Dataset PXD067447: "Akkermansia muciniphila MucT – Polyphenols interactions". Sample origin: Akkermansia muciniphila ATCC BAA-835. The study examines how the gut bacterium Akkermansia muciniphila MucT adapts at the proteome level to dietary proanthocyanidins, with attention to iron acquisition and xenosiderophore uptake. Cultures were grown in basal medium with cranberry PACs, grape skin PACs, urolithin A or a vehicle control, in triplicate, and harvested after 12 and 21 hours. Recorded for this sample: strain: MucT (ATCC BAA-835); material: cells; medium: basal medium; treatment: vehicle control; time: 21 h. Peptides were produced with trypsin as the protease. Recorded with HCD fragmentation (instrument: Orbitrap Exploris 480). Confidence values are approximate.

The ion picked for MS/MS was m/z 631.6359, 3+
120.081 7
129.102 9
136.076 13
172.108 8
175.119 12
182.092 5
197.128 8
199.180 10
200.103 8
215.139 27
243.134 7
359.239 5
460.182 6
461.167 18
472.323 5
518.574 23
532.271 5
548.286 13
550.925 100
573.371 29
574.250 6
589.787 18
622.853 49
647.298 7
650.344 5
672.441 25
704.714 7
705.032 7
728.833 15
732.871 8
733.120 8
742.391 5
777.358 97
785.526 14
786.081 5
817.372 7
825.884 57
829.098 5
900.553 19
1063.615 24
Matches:
* ELPPYDDRLMDELMR, probability 0.99
PTMs: none; Chemical formula: C81H129N21O27S2; Explained intensity: 57%; Protein: Ribosomal RNA small subunit methyltransferase A (rsmA, B2UR67); Position in protein: 205-219; Residues whose order the peaks leave open: E1-L2, R8-D11, E12-M14
Ion assignments: y13³⁺ = 550.925 | y12²⁺ = 777.358 | y13²⁺ = 825.884 | a2 = 215.139 | y12³⁺ = 518.574 | y9²⁺ = 589.787 | y11²⁺ = 728.833 | Imm-Y = 136.076 | y4 = 548.286 | y1 = 175.119 | y10²⁺ = 647.298 | y13-NH3²⁺ = 817.372 | b2 = 243.134 | y8²⁺ = 532.271
Apparently also in the isolation window: QAYDLVTLALR (2+, m/z 631.86): b2 = 200.103 | y3 = 359.239 | y4 = 472.323 | y5 = 573.371 | y6 = 672.441 | y7 = 785.526 | y8 = 900.553 | y9 = 1063.615